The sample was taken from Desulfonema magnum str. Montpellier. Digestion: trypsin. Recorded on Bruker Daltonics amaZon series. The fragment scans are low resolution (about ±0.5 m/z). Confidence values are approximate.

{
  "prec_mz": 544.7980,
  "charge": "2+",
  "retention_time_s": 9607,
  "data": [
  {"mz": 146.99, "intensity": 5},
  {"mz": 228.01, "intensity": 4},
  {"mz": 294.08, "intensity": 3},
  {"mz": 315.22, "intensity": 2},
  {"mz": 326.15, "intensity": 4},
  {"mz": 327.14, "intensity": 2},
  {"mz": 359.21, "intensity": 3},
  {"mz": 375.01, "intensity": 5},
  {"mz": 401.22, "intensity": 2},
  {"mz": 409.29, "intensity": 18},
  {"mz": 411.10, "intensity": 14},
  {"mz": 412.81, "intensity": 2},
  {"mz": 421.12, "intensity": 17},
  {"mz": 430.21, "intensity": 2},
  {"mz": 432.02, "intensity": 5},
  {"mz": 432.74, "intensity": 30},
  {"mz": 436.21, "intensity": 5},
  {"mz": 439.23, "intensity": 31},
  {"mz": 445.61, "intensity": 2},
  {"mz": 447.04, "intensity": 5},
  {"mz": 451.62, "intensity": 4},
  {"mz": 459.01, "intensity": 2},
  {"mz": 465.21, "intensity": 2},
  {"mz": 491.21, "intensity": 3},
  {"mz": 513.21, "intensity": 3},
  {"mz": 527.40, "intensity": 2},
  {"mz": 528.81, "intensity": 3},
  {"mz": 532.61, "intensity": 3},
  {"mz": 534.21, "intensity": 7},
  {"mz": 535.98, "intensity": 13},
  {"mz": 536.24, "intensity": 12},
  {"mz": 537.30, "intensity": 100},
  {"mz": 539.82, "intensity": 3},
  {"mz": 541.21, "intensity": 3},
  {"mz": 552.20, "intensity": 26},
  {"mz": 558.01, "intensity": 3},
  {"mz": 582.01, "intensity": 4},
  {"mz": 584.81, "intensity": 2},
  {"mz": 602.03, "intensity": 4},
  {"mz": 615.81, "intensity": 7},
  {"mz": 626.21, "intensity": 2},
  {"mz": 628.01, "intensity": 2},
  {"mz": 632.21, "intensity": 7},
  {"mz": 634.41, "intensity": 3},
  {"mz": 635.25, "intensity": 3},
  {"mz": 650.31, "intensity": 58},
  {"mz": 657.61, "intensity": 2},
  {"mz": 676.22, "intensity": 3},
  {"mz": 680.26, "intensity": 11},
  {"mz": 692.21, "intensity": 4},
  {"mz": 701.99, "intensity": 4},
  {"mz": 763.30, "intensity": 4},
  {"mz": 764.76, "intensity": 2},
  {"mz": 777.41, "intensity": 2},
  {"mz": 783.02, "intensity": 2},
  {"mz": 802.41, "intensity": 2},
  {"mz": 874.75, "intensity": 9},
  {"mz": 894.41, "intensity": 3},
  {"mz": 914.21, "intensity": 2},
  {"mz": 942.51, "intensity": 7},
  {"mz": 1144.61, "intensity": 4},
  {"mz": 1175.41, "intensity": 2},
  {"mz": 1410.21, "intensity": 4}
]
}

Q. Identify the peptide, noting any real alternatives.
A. [-17.0265]-QITLLQDFK
Match confidence: 99%

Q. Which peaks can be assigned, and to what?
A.
y1 146.99
y2 294.08
b3 326.15
y3 409.29
a4 411.10
b4-H2O 421.12
y7 2+ 432.74
b4 439.23
b5-H2O 534.21
parent-H2O 2+ 535.98
y4 537.30
b5 552.20
y5-H2O 632.21
y5 650.31
b6 680.26
y6 763.30
b7-H2O 777.41
b8 942.51

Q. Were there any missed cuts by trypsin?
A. No missed cleavages.